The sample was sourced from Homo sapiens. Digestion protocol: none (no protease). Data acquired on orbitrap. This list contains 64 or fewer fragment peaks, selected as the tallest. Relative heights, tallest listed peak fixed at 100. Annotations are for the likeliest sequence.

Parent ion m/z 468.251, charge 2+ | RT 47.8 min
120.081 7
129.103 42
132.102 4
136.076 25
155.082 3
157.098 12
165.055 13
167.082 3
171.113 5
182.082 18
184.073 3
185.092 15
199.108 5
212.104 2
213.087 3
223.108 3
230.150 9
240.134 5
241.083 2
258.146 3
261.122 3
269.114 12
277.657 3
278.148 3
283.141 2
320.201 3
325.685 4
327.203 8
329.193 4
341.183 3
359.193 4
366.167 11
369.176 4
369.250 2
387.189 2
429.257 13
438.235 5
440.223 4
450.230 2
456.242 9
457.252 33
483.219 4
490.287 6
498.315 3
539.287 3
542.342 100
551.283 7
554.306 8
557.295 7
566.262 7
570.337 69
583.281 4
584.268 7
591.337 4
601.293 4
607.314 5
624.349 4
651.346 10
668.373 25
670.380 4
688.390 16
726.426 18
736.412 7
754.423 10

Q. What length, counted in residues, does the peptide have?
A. 9 residues long.

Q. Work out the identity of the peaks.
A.
182.082  y1+ +Y
269.114  y2+ +S
366.167  y3+ +P
607.314  y6+ +GAI
329.193  b3+ +TAR
457.252  b5+ +GA
570.337  b6+ +I
754.423  b8+ +PS
155.082  b2-H2O+
440.223  b5-NH3+
325.685  b7-NH3++
736.412  b8-H2O+
429.257  a5+
542.342  a6+
726.426  a8+
136.076  Imm-Y

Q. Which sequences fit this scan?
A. TARGAIPSY
Certainty: 90%
Other possibilities: RATQIPSY (10%)
More than one sequence is compatible with the scan.

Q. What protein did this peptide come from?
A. Serine/threonine-protein kinase 38 (STK38, Q15208), residues 452 to 460.

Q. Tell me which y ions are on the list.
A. y1, y2, y3 and y6.

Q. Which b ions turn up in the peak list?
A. b3, b5, b6 and b8.